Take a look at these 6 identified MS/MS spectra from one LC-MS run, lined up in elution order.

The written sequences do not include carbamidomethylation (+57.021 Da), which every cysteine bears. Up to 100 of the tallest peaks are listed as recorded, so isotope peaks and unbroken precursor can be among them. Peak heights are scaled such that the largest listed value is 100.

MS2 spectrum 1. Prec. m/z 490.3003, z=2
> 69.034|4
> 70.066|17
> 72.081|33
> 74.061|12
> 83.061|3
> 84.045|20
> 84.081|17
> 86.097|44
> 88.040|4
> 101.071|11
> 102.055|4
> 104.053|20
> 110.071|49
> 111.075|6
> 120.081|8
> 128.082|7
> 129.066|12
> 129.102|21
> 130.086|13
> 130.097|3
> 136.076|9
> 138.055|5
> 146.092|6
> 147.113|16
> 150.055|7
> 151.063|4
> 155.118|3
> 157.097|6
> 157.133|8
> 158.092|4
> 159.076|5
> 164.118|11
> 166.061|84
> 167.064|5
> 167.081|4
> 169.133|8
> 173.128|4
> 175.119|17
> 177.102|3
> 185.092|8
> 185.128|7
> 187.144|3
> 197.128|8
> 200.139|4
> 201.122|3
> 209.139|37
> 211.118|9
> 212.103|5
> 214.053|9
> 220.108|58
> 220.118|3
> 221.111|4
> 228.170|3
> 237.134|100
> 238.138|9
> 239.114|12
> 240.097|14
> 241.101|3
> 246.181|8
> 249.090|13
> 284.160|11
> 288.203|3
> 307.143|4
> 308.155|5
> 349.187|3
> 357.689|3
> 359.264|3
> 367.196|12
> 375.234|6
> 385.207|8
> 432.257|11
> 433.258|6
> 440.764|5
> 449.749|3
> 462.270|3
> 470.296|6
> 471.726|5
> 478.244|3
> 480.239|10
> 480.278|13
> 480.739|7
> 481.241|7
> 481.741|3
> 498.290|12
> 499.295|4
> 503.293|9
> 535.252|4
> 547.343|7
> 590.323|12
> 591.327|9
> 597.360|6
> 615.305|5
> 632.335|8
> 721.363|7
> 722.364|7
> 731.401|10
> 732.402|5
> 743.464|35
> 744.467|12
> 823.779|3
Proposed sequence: VHPVSTLVK
Est. probability: 0.99
Next best: none found
Elemental formula: C45H78N12O12; Bonds covered: 6 of 8; Measured neutral mass: 978.586 Da; Order taken from the database: P3-V4, S5-T6
Labelled peaks: {"147.11": "y1+", "246.18": "y2+", "359.26": "y3+", "547.34": "y5+", "743.46": "y7+", "440.76": "y8++", "237.13": "b2+", "129.10": "y1-H2O+", "130.09": "y1-NH3+", "228.17": "y2-H2O+", "209.14": "a2+", "284.16": "PVS internal", "385.21": "PVST internal", "498.29": "PVSTL internal", "597.36": "PVSTLV internal", "70.07": "Imm-P", "72.08": "Imm-V", "74.06": "Imm-T", "84.08": "Imm-K-NH3", "86.10": "Imm-L/I", "110.07": "Imm-H", "111.08": "Imm-H iso1", "238.14": "b2+ iso1", "499.30": "PVSTL internal iso1", "744.47": "y7+ iso1"}
Likely also present: QQMSAGSLR (2+, m/z 489.25): y1+ 175.12, y2+ 288.20, y3+ 375.23, y4+ 432.26, y5+ 503.29, y6+ 590.32, y7+ 721.36

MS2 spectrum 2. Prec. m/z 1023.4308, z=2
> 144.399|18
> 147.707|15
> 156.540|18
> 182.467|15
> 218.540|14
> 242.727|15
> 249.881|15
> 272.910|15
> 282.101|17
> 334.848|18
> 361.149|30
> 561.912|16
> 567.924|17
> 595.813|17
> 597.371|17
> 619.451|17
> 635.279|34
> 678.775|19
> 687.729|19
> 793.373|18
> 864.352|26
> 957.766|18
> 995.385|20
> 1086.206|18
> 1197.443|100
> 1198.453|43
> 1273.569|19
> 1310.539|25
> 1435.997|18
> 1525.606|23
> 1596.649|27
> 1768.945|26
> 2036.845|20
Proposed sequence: YSQAANTISDMNDCEQAK
Est. probability: 0.90
Next best: none found
Elemental formula: C81H128N24O34S2; Bonds covered: 7 of 17; Measured neutral mass: 2044.847 Da; Order taken from the database: Y1-A4, S9-D10, N12-K18
Labelled peaks: {"864.35": "y7+", "995.39": "y8+", "1197.44": "y10+", "1310.54": "y11+", "1525.61": "y13+", "1596.65": "y14+", "635.28": "b6+", "361.15": "b3-H2O+", "1198.45": "y10+ iso1"}

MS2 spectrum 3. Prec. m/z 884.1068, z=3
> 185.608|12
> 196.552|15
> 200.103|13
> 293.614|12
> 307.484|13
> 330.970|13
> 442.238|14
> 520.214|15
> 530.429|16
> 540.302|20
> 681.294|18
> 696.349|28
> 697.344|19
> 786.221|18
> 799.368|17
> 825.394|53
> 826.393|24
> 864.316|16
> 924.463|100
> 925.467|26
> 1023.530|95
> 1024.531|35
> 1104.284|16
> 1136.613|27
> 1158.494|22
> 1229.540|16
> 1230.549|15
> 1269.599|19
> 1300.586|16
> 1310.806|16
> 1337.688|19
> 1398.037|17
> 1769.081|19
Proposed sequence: AQNNFLQGPNSAANSLVVEMNYLR
Est. probability: 0.90
Next best: none found
Elemental formula: C114H180N34O37S; Bonds covered: 7 of 23; Measured neutral mass: 2649.299 Da; Order taken from the database: A1-Q2, N3-A13, N14-S15, M20-R24
Labelled peaks: {"696.35": "y5+", "825.39": "y6+", "924.46": "y7+", "1023.53": "y8+", "1136.61": "y9+", "1337.69": "y11+", "200.10": "b2+", "799.37": "b7-NH3+", "826.39": "y6+ iso1", "925.47": "y7+ iso1", "1024.53": "y8+ iso1"}

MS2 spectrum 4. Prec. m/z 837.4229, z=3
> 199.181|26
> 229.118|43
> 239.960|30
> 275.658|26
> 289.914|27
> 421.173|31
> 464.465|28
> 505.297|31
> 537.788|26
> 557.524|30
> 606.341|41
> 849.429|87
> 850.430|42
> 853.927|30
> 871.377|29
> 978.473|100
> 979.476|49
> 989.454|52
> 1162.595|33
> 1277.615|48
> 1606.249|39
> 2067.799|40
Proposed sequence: VYEQLSGTEILDAIENETSGTLK
Est. probability: 0.90
Next best: none found
Elemental formula: C108H176N26O42; Bonds covered: 6 of 22; Measured neutral mass: 2509.247 Da; Order taken from the database: V1-L11, A13-I14, N16-E17, S19-K23
Labelled peaks: {"505.30": "y5+", "606.34": "y6+", "849.43": "y8+", "978.47": "y9+", "1162.60": "y11+", "1277.62": "y12+", "989.45": "b9-H2O+", "229.12": "LD internal", "421.17": "YEQ internal", "850.43": "y8+ iso1", "979.48": "y9+ iso1"}

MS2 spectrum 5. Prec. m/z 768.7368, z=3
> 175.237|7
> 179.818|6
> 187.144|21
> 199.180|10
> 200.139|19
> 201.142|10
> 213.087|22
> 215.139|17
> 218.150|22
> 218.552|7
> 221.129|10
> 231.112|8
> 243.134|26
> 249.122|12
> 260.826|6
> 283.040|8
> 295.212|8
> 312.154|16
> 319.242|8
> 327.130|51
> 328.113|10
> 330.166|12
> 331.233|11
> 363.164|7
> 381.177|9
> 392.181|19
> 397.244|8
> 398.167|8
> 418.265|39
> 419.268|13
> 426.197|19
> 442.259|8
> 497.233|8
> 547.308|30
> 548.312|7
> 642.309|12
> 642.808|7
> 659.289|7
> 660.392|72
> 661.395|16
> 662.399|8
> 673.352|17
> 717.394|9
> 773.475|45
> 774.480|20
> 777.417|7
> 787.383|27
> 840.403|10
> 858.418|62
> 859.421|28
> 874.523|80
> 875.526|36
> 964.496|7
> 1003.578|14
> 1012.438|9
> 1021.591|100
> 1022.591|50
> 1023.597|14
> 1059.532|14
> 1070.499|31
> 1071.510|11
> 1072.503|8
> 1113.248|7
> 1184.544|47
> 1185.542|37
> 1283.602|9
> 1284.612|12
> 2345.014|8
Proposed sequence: AKLEETDAPDNVFTILESLAK
Est. probability: 0.99
Next best: none found
Elemental formula: C102H166N24O36; Bonds covered: 13 of 20; Measured neutral mass: 2303.189 Da; Order taken from the database: A1-K2, L3-D7, P9-D10, A20-K21
Labelled peaks: {"218.15": "y2+", "331.23": "y3+", "418.27": "y4+", "547.31": "y5+", "660.39": "y6+", "773.48": "y7+", "874.52": "y8+", "1021.59": "y9+", "200.14": "b2+", "787.38": "b7+", "858.42": "b8+", "1070.50": "b10+", "1184.54": "b11+", "1283.60": "b12+", "642.31": "b12++", "1003.58": "y9-H2O+", "295.21": "b3-H2O+", "840.40": "b8-H2O+", "187.14": "TI-CO internal", "213.09": "PD internal", "215.14": "TI internal", "221.13": "FT-CO internal", "231.11": "FT-H2O internal", "243.13": "LE internal", "249.12": "FT internal", "312.15": "LES-H2O internal", "327.13": "PDN internal", "330.17": "LES internal", "398.17": "APDN internal", "426.20": "PDNV internal", "419.27": "y4+ iso1", "548.31": "y5+ iso1", "642.81": "b12++ iso1", "661.40": "y6+ iso1", "662.40": "y6+ iso2", "774.48": "y7+ iso1", "859.42": "b8+ iso1", "875.53": "y8+ iso1", "1022.59": "y9+ iso1", "1023.60": "y9+ iso2", "1071.51": "b10+ iso1", "1185.54": "b11+ iso1", "1284.61": "b12+ iso1"}

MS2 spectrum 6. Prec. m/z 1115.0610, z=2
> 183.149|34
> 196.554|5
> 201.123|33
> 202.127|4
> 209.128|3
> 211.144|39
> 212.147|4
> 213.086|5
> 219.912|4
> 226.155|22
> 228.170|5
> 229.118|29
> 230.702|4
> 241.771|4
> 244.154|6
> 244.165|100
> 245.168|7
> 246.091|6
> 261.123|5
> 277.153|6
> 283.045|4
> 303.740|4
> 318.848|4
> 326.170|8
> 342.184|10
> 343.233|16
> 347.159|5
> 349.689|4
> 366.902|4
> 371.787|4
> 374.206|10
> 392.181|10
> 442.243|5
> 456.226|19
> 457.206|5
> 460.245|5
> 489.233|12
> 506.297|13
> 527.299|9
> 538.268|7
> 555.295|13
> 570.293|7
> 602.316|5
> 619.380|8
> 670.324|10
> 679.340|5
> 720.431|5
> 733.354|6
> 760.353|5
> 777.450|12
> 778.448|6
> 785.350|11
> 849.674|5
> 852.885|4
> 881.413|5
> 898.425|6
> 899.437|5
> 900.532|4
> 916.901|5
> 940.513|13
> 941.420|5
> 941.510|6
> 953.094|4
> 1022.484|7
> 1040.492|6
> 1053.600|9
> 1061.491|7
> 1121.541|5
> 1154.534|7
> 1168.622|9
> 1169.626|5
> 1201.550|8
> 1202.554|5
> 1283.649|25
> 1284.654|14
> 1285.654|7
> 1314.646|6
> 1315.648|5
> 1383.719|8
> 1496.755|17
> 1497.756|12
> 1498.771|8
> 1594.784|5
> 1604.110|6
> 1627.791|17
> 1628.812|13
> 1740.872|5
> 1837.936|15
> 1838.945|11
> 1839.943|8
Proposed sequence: DLYPLMNVDDLYGTLYVPK
Est. probability: 0.99
Next best: none found
Elemental formula: C104H157N21O31S; Bonds covered: 15 of 18; Measured neutral mass: 2228.107 Da; Order taken from the database: D1-L2, N7-V8, P18-K19
Labelled peaks: {"244.17": "y2+", "343.23": "y3+", "506.30": "y4+", "619.38": "y5+", "720.43": "y6+", "777.45": "y7+", "940.51": "y8+", "1053.60": "y9+", "527.30": "y9++", "1168.62": "y10+", "1283.65": "y11+", "1496.76": "y13+", "1627.79": "y14+", "1740.87": "y15+", "1837.94": "y16+", "229.12": "b2+", "392.18": "b3+", "489.23": "b4+", "602.32": "b5+", "733.35": "b6+", "1061.49": "b9+", "226.16": "y2-H2O+", "201.12": "a2+", "183.15": "PL-CO internal", "211.14": "PL internal", "246.09": "MN internal", "261.12": "YP internal", "277.15": "LY internal", "342.18": "PLM internal", "374.21": "LYP internal", "456.23": "PLMN internal", "555.30": "PLMNV internal", "670.32": "PLMNVD internal", "202.13": "a2+ iso1", "212.15": "PL internal iso1", "245.17": "y2+ iso1", "778.45": "y7+ iso1", "941.51": "y8+ iso1", "1169.63": "y10+ iso1", "1284.65": "y11+ iso1", "1285.65": "y11+ iso2", "1497.76": "y13+ iso1", "1498.77": "y13+ iso2", "1838.95": "y16+ iso1", "1839.94": "y16+ iso2"}

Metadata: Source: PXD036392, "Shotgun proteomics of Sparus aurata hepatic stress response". Sample: Sparus aurata. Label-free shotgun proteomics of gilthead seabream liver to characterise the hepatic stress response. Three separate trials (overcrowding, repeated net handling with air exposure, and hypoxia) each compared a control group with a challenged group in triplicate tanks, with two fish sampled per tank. Liver proteins extracted in urea/thiourea/CHAPS, cleaned up, SP3 digestion with Trypsin/LysC; 500 ng peptides on nanoLC (50 cm C18 EASY-Spray) coupled to Q Exactive, positive-mode DDA top-10 HCD, label-free. Experimental condition: material: liver; trial: hypoxia; time: 48 h. Protease: trypsin. Which instrument? Q Exactive.